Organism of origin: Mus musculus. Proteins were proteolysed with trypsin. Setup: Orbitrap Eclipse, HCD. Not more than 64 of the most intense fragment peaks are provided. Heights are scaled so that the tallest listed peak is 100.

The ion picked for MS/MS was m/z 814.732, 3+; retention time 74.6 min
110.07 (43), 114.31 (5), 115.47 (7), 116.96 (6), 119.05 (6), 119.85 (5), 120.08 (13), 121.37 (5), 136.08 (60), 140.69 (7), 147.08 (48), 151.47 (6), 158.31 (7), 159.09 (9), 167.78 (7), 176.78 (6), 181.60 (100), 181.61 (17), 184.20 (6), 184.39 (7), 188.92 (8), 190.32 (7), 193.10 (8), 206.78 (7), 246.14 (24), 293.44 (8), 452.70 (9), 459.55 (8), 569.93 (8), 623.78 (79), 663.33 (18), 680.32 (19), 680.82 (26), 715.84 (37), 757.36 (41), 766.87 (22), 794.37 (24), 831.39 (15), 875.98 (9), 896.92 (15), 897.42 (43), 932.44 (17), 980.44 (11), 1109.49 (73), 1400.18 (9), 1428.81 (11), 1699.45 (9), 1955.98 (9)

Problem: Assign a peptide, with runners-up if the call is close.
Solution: (+304.21)-QDDMWEHIATFNALGYVQ
Probability correct: 99%

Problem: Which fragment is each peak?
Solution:
y1	147.08
y2	246.14
b3	663.33
b4	794.37
b6	1109.49
b7^2+	623.78
b8^2+	680.32
b9^2+	715.84
b12^2+	896.92
b13^2+	932.44
b10-H2O^2+	757.36
b11-NH3^2+	831.39
imm H	110.07
imm F	120.08
imm Y	136.08
imm W	159.09
b8^2+ isotope	680.82

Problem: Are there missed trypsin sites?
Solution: Missed cleavages: none.

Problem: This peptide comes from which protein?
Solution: NudC domain-containing protein 1 (Nudcd1, Q6PIP5), residues 472 to 489.

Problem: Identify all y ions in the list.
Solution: y1 and y2.